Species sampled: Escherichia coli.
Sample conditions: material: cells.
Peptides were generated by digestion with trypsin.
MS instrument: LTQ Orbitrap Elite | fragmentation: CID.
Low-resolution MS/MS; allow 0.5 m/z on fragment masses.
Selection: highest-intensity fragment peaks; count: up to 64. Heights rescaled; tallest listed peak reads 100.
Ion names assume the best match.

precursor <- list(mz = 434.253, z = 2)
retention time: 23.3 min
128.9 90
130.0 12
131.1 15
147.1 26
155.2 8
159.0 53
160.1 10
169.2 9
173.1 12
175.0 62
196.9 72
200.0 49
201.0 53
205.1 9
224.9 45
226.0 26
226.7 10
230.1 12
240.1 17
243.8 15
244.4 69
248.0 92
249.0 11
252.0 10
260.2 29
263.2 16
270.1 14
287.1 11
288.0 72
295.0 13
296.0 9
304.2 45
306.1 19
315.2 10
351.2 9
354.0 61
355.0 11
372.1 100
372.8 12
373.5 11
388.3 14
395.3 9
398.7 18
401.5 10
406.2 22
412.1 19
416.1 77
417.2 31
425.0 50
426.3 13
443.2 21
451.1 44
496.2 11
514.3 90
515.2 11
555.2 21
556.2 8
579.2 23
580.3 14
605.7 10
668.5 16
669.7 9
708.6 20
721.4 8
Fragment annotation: y1 +K = 147.1, y3 +KP = 372.1, y4 +A = 443.2, y5 +A = 514.3, b2 +[-17.0265]-QI = 224.9, b3 +E = 354.0, b5 +AA = 496.2, b7 +KP = 721.4, y1-H2O = 128.9, a2 = 196.9, b3 M+1 = 355.0, y5 M+1 = 515.2
Leading candidate: [-17.0265]-QIEAAKPK
Certainty: high, 99%
Also possible: none
Molecular formula: C39H66N10O12
Monoisotopic mass: 866.4862 Da
Matched intensity: 30%
Cleavages seen: 5 of 7
From protein: Prophage integrase IntS (intS, P37326)
Organism: Escherichia coli
Neutral mass: 866.491 Da